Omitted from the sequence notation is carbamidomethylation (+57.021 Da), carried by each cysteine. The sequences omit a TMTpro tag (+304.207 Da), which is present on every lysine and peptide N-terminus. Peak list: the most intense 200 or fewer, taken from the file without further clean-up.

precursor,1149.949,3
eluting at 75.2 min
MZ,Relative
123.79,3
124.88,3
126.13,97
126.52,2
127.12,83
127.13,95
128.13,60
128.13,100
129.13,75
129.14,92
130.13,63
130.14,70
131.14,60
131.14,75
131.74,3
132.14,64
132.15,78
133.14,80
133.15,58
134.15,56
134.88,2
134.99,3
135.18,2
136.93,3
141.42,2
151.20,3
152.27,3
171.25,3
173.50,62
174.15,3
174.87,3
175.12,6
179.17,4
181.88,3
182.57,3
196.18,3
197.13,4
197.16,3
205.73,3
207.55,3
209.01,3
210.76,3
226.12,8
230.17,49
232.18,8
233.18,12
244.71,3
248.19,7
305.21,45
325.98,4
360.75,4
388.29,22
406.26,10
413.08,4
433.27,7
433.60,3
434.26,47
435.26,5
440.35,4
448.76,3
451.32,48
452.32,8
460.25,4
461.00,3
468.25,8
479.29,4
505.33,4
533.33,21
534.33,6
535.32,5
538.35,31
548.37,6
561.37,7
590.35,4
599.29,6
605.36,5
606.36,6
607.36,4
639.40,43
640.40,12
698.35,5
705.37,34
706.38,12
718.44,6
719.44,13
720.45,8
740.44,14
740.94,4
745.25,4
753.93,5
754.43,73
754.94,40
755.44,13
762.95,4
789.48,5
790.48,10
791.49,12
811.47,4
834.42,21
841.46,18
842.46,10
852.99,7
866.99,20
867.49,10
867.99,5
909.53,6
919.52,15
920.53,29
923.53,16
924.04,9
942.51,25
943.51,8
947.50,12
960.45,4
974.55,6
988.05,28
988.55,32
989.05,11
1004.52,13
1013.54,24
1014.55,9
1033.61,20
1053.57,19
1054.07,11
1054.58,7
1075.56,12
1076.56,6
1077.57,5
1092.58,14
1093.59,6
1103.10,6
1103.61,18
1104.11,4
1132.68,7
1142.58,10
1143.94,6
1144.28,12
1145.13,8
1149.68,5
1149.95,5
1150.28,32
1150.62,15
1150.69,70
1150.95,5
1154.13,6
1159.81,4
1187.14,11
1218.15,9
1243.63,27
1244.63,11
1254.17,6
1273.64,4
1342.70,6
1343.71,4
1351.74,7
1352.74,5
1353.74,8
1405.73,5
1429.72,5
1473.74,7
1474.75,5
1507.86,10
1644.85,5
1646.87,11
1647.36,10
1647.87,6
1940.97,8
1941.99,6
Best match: EVGDELGAKPQLEMVTEATSDTSK
Estimated confidence: near certain, 99%
Also possible: n/a
Elemental formula: C129[13C]21H250N30[15N]6O52S
Protein: Lon protease homolog, mitochondrial (Lonp1, Q924S5)
Protein positions: 235-258
Organism: Rattus norvegicus
Order not shown by the fragments: P10-Q11
What each peak is: 126.13 = reporter, 127.12 = reporter, 127.13 = reporter, 128.13 = reporter, 128.13 = reporter, 129.13 = reporter, 129.14 = reporter, 130.13 = reporter, 130.14 = reporter, 131.14 = reporter, 131.14 = reporter, 132.14 = reporter, 132.15 = reporter, 133.14 = reporter, 133.15 = reporter, 134.15 = reporter, 226.12 = int PQ, 305.21 = whole tag, 406.26 = a1, 434.26 = b1, 435.26 = b1 iso1, 451.32 = y1, 452.32 = y1 iso1, 468.25 = int PQLE, 505.33 = a2, 533.33 = b2, 534.33 = b2 iso1, 538.35 = y2, 561.37 = int GAK, 590.35 = b3, 599.29 = int PQLEM, 639.40 = y3, 640.40 = y3 iso1, 698.35 = int PQLEMV, 705.37 = b4, 706.38 = b4 iso1, 754.43 = y4, 755.44 = y4 iso1, 834.42 = b5, 841.46 = y5, 842.46 = y5 iso1, 866.99 = b11²⁺, 867.49 = b11²⁺ iso1, 867.99 = b11²⁺ iso2, 923.53 = b12²⁺, 924.04 = b12²⁺ iso1, 942.51 = y6, 943.51 = y6 iso1, 947.50 = b6, 988.05 = b13²⁺, 988.55 = b13²⁺ iso1, 989.05 = b13²⁺ iso2, 1004.52 = b7, 1013.54 = y7, 1014.55 = y7 iso1, 1053.57 = b14²⁺, 1054.07 = b14²⁺ iso1, 1054.58 = b14²⁺ iso2, 1075.56 = b8, 1076.56 = b8 iso1, 1077.57 = b8 iso2, 1103.10 = b15²⁺, 1142.58 = y8, 1143.94 = prec-H2O³⁺, 1144.28 = prec-H2O³⁺ iso1, 1145.13 = b16-NH3²⁺, 1149.95 = prec³⁺, 1187.14 = y16²⁺, 1218.15 = b17²⁺, 1243.63 = y9, 1244.63 = y9 iso1, 1342.70 = y10, 1343.71 = y10 iso1, 1473.74 = y11, 1474.75 = y11 iso1, 1507.86 = b9, 1940.97 = y15

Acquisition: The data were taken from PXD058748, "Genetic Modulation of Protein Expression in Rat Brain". organism=Rattus norvegicus. The sample: material: whole brain. The peptides come from proteins digested with trypsin. Spectra from Orbitrap Fusion, fragmentation method HCD.